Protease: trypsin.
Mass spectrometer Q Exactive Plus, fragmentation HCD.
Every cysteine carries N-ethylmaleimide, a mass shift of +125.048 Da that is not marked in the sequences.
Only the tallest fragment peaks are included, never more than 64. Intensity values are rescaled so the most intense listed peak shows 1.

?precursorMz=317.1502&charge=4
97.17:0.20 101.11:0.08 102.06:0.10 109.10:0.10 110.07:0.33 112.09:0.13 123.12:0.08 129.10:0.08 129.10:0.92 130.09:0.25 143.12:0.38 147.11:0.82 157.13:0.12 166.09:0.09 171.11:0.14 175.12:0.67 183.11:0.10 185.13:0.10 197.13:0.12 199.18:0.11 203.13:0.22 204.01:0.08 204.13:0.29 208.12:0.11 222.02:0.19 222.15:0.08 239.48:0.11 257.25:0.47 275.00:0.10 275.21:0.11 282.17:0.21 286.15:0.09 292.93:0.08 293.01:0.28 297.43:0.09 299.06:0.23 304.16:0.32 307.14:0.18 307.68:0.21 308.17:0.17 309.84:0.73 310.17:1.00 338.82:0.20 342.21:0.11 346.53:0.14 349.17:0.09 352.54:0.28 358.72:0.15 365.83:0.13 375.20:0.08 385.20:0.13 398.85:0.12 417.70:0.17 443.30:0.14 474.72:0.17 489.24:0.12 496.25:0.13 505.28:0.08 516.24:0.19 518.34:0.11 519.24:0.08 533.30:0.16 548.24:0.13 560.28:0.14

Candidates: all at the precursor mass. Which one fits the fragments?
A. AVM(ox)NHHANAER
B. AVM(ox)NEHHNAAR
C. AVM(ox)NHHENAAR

Option: A; peptide: AVM(ox)NHHANAER. Matches (b and y ions) = 12 for A, 7 for B and 9 for C.

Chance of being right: 0.99
Peak identities:
imm(E) 102.06
imm(H) 110.07
imm(R-NH3) 112.09
a2 143.12
b2 171.11
y1 175.12
y2-H2O 286.15
y2 304.16
y6^2 349.17
y9^3 365.83
y3 375.20
y10^3 398.85
y7^2 417.70
y8^2 474.72
y4 489.24
y9-CH4SO^2 516.24
y9^2 548.24
y5 560.28